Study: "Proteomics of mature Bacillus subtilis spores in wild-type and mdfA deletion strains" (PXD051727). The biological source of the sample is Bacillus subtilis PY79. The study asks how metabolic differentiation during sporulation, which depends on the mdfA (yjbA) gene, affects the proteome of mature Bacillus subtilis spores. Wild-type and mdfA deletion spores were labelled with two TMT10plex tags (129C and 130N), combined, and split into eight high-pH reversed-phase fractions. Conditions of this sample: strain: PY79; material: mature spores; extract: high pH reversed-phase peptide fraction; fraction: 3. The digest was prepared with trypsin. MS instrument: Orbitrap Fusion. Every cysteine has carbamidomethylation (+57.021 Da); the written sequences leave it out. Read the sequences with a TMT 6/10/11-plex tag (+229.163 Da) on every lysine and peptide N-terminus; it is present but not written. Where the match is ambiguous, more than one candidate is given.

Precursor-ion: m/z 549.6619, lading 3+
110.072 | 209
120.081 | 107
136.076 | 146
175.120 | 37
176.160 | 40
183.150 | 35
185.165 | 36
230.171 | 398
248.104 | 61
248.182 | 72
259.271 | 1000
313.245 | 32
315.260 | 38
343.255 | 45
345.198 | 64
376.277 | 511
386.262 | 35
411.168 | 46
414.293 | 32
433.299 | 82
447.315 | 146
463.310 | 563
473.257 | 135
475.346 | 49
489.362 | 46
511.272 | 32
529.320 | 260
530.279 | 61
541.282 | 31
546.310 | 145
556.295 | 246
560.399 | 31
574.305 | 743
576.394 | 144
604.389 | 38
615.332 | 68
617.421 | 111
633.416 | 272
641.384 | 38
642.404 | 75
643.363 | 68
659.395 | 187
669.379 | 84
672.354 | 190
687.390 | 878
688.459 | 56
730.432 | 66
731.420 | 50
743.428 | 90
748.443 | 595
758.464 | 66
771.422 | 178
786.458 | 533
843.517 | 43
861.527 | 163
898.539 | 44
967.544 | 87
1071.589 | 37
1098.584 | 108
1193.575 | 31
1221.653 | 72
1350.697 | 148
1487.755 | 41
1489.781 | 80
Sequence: DQTIVIN[Deamidated]GLSK (very high)
Modified residues: deamidation on N7 | Error: -1.1 ppm | Backbone bonds with an ion: 10 of 10 | From protein: Probable N-acetyl-LL-diaminopimelate aminotransferase (dapX, P16524) | Position in protein: 221-231 | Precursor neutral mass: 1645.964 Da
Fragment matches: 230.171 [tag ion]; 345.198 [b1]; 376.277 [y1]; 463.310 [y2]; 473.257 [b2]; 546.310 [a3]; 556.295 [b3-H2O]; 574.305 [b3]; 576.394 [y3]; 633.416 [y4]; 659.395 [a4]; 669.379 [b4-H2O]; 687.390 [b4]; 730.432 [y5-H2O]; 731.420 [y5-NH3]; 748.443 [y5]; 758.464 [a5]; 786.458 [b5]; 843.517 [y6-H2O]; 861.527 [y6]; 1071.589 [b8]